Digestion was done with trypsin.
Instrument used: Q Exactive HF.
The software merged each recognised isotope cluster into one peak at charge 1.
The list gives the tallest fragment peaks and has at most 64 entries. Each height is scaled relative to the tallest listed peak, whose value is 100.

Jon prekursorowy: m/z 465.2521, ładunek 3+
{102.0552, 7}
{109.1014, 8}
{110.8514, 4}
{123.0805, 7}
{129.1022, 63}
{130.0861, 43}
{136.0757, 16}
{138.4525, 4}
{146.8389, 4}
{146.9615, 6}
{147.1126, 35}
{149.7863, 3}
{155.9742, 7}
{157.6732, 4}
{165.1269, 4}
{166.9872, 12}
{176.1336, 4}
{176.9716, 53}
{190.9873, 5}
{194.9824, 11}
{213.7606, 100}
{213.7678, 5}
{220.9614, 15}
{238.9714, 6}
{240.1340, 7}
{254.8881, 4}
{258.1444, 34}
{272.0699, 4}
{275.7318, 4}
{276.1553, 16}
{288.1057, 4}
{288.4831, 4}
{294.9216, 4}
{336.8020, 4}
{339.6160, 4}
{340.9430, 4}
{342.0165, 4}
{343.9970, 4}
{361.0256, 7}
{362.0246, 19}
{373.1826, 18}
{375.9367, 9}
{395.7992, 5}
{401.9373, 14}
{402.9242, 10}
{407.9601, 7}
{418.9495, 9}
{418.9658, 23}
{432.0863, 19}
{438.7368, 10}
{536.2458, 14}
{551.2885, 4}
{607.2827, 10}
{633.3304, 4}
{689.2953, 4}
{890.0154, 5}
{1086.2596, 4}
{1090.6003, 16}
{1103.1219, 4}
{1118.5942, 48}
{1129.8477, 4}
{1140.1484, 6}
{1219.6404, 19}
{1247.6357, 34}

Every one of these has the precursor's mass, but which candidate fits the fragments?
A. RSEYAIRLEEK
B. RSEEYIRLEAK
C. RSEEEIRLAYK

Choice A (RSEYAIRLEEK). Match counts for b and y ions: 8 for A, 3 for B and 3 for C.

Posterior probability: 99%
Interpreted peaks: 129.1022 y1-H2O; 1118.5942 b9; 130.0861 y1-NH3; 147.1126 y1; 1247.6357 b10; 258.1444 y2-H2O; 1219.6404 y10-H2O; 373.1826 b3; 1090.6003 a9; 136.0757 imm Y; 276.1553 y2; 536.2458 b4; 438.7368 b7++; 607.2827 b5; 102.0552 imm E; 551.2885 b9-NH3++